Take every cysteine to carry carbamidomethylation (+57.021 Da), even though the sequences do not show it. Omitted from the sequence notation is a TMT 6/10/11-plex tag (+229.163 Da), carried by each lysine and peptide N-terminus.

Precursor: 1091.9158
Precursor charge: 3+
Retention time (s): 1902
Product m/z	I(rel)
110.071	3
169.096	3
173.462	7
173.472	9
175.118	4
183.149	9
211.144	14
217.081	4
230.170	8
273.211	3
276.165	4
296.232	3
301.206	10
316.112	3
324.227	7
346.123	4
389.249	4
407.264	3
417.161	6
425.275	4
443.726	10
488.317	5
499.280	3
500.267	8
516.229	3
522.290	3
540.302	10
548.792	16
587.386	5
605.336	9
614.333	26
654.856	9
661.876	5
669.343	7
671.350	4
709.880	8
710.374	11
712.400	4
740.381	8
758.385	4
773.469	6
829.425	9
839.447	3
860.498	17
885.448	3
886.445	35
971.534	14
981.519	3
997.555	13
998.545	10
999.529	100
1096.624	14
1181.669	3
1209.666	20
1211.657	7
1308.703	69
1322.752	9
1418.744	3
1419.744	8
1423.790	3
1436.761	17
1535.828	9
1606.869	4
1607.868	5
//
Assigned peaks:
175.118,y1
276.165,y2
389.249,y3
488.317,y4
587.386,y5
773.469,y6
860.498,y7
997.555,y8
499.280,y8^2
1096.624,y9
1211.657,y10
1308.703,y11
654.856,y11^2
1436.761,y12
1535.828,y13
1606.869,y14
301.206,b1
614.333,b4
671.350,b5
758.385,b6
829.425,b7
886.445,b8
999.529,b9
1209.666,b11
1322.752,b12
1423.790,b13
540.302,y9-17^2
1418.744,y12-18
1419.744,y12-17
709.880,y12-18^2
710.374,y12-17^2
740.381,b6-18
981.519,b9-18
273.211,a1
971.534,a9
1181.669,a11
183.149,internal LP-28
211.144,internal LP
217.081,internal TN(deam)
316.112,internal DEA
324.227,internal LPL
346.123,internal TDE
417.161,internal TDEA
425.275,internal PLIT
669.343,internal PLITDE
110.071,immonium H
230.170,cleaved tag
1607.868,y14 iso1
Putative peptide: APTN(deam)GSAGLPLITDEAVQPDVHSWVVITR
How sure: probable, 95%
Calculated mass: 3272.7244 Da
Explained intensity: 85%
Bond coverage: 24 of 28
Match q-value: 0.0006
Species: Chaetomium thermophilum
Precursor neutral mass: 3272.726 Da

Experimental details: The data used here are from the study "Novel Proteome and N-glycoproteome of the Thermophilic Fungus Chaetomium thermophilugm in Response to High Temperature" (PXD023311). Sample source (organism): Thermochaetoides thermophila. Conditions of this sample: strain: CGMCC 3.17990; material: mycelium; medium: CCM medium; time: 3 days growth; temperature: 30, 50 and 55 °C mixed in one TMT set; fraction: 2. The digest was prepared with trypsin. The peptide ions were fragmented by HCD; the mass spectrometer was Q Exactive Plus.